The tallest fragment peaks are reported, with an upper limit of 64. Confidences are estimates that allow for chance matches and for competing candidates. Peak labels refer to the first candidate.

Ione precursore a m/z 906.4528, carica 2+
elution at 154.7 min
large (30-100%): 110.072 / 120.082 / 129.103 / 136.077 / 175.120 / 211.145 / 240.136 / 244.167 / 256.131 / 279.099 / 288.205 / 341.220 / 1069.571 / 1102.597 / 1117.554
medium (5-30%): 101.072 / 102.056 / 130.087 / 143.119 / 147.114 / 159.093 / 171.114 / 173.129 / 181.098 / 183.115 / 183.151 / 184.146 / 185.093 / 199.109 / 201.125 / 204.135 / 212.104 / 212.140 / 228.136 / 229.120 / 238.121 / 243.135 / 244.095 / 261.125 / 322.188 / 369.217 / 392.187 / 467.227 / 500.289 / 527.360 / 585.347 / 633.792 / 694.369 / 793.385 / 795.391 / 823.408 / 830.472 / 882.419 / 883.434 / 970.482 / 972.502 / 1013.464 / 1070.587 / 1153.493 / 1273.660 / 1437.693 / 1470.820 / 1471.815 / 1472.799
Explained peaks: y1 at 175.120 | y2 at 288.205 | y4 at 500.289 | y6 at 694.369 | y7 at 823.408 | y8 at 970.482 | y9 at 1117.554 | y11 at 1273.660 | b2 at 279.099 | b3 at 392.187 | imm(E) at 102.056 | imm(H) at 110.072 | imm(F) at 120.082 | imm(Y) at 136.077
Top candidate: YDLFGVFFEGHPDLR [0.90]
Calculated mass: 1810.8679 Da; Mass error: +12.8 ppm; Bond coverage: 10 of 14

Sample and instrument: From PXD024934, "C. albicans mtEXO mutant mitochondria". The biological material was derived from Candida albicans. Conditions of this sample: material: isolated mitochondria; extract: FASP trypsin digest. Digestion was done with trypsin. The peptide ions were fragmented by HCD; the mass spectrometer was LTQ Orbitrap Elite.